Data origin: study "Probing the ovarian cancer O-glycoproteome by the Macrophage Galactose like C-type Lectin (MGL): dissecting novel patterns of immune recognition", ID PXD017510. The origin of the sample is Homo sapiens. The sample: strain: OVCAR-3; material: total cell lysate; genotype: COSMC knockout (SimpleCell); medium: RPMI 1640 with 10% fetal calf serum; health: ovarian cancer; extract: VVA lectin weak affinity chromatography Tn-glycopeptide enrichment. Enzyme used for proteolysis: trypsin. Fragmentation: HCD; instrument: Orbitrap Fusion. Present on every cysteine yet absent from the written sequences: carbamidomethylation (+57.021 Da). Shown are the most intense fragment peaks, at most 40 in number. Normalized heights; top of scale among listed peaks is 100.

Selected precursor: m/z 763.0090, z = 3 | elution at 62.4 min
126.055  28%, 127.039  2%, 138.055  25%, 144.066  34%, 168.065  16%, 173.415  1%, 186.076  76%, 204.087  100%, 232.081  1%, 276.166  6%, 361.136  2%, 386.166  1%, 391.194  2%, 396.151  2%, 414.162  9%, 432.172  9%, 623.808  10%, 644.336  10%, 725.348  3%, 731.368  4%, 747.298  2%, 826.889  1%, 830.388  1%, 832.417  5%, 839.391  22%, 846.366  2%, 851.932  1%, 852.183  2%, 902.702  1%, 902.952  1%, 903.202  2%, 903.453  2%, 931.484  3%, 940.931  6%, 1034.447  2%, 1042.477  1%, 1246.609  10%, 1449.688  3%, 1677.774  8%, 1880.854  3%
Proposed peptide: GSDTAPSMVTSPGVDTR + O-linked sugar of composition HexNAc3 (+609.238 Da) (site open) 90%
Measured neutral mass: 2286.005 Da
Peaks accounted for: 138.055: HexNAc fragment | 144.066: HexNAc fragment | 168.065: HexNAc-2H2O | 186.076: HexNAc-H2O | 204.087: HexNAc | 276.166: y2+ | 361.136: b4+ | 391.194: y3+ | 414.162: b5-H2O+ | 432.172: b5+ | 623.808: y12++ | 644.336: y6+ | 731.368: y7+ | 747.298: b8+ | 832.417: y8+ | 839.391: Y0++ | 846.366: b9+ | 931.484: y9+ | 940.931: Y1++ | 1034.447: b11+ | 1246.609: y12+ | 1677.774: Y0+ | 1880.854: Y1+